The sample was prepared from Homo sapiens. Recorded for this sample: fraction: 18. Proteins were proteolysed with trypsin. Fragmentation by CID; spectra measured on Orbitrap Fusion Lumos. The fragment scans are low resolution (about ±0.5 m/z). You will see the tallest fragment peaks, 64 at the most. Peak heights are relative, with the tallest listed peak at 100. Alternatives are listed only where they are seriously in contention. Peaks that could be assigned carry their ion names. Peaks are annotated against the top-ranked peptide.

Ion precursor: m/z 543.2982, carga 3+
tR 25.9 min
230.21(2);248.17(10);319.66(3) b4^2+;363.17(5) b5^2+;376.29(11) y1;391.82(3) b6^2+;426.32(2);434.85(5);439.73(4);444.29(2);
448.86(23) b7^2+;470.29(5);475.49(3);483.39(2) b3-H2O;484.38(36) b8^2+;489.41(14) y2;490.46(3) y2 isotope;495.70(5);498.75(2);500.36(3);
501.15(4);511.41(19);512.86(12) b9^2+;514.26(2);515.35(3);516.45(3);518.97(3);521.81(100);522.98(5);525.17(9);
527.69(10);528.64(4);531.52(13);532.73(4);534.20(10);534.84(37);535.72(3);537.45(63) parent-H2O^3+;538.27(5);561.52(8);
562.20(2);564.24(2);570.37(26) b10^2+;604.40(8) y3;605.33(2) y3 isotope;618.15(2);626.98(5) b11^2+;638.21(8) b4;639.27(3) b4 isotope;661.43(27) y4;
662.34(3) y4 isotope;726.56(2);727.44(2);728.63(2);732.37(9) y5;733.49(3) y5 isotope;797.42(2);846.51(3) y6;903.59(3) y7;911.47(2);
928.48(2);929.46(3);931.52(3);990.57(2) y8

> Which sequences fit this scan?
[TMT6plex]-SPSHSGNAGDLK[TMT6plex]
Conf.: very high, 99%